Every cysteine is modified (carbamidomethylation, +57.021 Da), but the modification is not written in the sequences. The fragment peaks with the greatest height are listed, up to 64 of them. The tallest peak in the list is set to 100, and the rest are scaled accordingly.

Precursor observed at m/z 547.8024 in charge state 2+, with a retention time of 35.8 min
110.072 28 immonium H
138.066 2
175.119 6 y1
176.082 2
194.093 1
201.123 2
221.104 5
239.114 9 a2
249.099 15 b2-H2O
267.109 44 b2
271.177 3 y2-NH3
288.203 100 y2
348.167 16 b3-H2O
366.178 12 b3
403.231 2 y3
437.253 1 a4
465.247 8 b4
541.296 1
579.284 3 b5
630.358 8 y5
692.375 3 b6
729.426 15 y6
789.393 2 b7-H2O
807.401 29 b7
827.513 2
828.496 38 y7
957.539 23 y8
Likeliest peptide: HEVVNIN[Deamidated]LR
Probability: 99%
Modifications: deamidation on N7
Molecular formula: C47H79N15O15
Calculated mass: 1093.5880 Da
Error: +2.0 ppm
Share of listed intensity explained: 96%
Protein match: Glutathione S-transferase omega-2 (GSTO2, Q9H4Y5)
Residues: 49-57
Species: Homo sapiens
Neutral mass: 1093.590 Da
Order taken from the database: none

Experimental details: The sample comes from Homo sapiens. The digestion used trypsin. Fragmentation by HCD.